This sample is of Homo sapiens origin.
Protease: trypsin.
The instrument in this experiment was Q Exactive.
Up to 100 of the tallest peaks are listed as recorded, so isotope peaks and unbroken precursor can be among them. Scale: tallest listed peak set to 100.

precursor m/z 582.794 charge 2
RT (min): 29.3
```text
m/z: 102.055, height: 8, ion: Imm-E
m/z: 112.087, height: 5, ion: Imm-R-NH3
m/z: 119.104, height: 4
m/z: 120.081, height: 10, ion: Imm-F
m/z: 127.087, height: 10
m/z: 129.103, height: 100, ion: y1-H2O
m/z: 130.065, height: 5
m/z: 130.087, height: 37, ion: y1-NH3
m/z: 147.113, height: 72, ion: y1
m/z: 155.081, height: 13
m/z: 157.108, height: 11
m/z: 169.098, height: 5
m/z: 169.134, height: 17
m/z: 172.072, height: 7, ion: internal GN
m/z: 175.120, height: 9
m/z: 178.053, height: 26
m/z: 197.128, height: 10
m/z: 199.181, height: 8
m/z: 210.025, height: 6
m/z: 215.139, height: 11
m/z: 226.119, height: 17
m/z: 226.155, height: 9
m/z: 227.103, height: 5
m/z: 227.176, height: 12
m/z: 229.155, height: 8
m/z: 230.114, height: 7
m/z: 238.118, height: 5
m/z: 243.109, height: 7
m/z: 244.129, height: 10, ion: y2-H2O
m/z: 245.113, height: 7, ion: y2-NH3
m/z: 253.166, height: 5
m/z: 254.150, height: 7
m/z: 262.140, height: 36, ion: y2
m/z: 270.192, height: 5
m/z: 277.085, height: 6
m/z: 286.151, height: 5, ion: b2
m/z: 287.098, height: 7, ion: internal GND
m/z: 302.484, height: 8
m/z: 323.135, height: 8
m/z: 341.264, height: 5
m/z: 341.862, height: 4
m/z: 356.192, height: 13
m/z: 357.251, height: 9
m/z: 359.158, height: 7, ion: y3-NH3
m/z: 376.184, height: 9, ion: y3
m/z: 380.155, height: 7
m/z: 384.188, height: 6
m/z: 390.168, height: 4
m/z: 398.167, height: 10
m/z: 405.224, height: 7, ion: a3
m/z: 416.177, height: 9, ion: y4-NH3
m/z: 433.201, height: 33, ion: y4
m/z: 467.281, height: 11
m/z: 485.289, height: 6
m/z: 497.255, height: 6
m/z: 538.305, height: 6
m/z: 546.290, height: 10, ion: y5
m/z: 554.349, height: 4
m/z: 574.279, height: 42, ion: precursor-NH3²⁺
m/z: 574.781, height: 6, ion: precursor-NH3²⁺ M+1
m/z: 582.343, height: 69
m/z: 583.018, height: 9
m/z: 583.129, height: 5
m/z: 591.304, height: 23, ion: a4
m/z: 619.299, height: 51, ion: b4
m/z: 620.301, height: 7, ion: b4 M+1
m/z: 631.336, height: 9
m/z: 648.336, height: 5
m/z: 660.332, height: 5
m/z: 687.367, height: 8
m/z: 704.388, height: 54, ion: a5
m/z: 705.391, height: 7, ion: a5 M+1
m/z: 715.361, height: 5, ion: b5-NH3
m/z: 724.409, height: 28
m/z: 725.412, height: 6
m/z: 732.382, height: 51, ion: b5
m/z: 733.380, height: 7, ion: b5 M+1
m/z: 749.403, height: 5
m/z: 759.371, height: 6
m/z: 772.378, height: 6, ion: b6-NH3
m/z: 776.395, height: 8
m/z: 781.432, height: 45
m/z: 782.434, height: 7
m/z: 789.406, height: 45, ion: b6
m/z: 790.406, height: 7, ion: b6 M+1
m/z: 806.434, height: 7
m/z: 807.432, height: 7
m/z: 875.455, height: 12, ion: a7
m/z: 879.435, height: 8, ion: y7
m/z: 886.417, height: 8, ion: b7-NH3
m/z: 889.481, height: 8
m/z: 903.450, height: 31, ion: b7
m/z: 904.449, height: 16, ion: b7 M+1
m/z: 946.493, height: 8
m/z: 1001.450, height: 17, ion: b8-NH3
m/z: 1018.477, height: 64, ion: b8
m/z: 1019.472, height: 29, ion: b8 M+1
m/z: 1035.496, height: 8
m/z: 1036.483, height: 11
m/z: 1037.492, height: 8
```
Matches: {"REFWLGNDK": "99%"}
PTMs: none
Formula: C53H77N15O15
Monoisotopic mass: 1163.5724 Da
Explained intensity: 59%
Cleavages seen: 6 of 8
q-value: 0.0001
Protein: Fibroleukin (FGL2, Q14314)
Residues: 280-288
Taxon: Homo sapiens
Observed mass: 1163.573 Da
Order not fixed by the main ion series: R1-E2, F3-W4